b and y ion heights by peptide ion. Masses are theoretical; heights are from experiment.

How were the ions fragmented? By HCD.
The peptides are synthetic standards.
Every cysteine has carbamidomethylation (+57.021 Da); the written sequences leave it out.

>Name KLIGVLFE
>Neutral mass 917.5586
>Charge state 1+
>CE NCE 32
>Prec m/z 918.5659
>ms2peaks
242.186	11 "b2"
295.129	25 "y2"
355.270	67 "b3"
408.213	9 "y3"
412.292	15 "b4"
511.360	100 "b5"
624.444	76 "b6"
677.387	12 "y6"
771.513	39 "b7"
790.471	4 "y7"
//

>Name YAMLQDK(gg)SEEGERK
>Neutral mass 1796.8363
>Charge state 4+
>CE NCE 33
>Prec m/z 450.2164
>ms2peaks
147.113	35 "y1"
152.111	8 "y2²⁺"
235.108	93 "b2"
303.214	28 "y2"
366.148	38 "b3"
417.701	57 "y7²⁺"
479.232	19 "b4"
489.278	82 "y4"
538.770	44 "y8²⁺"
596.284	59 "y9²⁺"
618.321	83 "y5"
660.313	63 "y10²⁺"
716.855	100 "y11²⁺"
747.363	73 "y6"
782.375	17 "y12²⁺"
834.395	78 "y7"
1076.533	12 "y8"
1191.560	21 "y9"
//

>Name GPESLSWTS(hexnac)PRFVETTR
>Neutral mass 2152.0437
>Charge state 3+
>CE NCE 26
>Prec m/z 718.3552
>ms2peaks
155.081	13 "b2"
284.124	20 "b3"
371.156	4 "b4"
377.214	3 "y3"
484.240	4 "b5"
571.272	13 "b6"
698.857	23 "y10²⁺"
791.897	95 "y11²⁺"
835.413	100 "y12²⁺"
891.955	27 "y13²⁺"
935.471	44 "y14²⁺"
999.992	12 "y15²⁺"
//

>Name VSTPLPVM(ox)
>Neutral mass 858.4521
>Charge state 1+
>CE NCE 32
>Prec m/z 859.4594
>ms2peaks
166.053	21 "y1"
265.122	8 "y2"
362.174	100 "y3"
385.208	2 "b4"
475.258	3 "y4"
498.292	1 "b5"
572.311	13 "y5"
673.359	2 "y6"
//